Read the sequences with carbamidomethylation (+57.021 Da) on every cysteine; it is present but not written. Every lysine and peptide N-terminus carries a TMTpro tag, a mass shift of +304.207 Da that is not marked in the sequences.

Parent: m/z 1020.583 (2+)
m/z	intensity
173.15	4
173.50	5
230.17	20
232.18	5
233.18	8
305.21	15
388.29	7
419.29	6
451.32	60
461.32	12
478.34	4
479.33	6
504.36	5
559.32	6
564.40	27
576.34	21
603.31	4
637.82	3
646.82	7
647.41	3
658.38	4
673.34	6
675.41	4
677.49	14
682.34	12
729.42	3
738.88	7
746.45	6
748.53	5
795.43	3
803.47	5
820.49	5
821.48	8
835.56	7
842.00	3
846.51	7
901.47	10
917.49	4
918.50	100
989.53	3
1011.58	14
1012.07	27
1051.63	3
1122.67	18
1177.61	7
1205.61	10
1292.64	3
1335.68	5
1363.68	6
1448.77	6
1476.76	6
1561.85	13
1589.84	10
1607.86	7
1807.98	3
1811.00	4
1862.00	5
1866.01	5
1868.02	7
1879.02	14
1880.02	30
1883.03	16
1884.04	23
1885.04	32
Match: RDVAGDASESALLK 0.99
Modifications: only the fixed ones
Share of listed intensity explained: 66%
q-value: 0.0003
Measured neutral mass: 2039.151 Da
Marked peaks: intact tag 305.21, y1 451.32, b1 461.32, b2-NH3 559.32, y2 564.40, b2 576.34, b9++ 603.31, b10-H2O++ 637.82, b10++ 646.82, a3 647.41, b3-NH3 658.38, b11-H2O++ 673.34, b3 675.41, y3 677.49, b11++ 682.34, b4-NH3 729.42, b12++ 738.88, b4 746.45, y4 748.53, b13++ 795.43, b5 803.47, y5 835.56, b6-NH3 901.47, b6 918.50, b7 989.53, p-H2O++ 1011.58, p-NH3++ 1012.07, y7 1051.63, y8 1122.67, a9 1177.61, b9 1205.61, b10 1292.64, a11 1335.68, b11 1363.68, a12 1448.77, b12 1476.76, y13-H2O 1561.85, b13 1589.84

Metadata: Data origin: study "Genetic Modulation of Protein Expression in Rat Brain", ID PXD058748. The sample comes from Rattus norvegicus. Recorded for this sample: material: whole brain. Proteins were cut into peptides with trypsin. Spectra were recorded on Orbitrap Fusion using HCD fragmentation.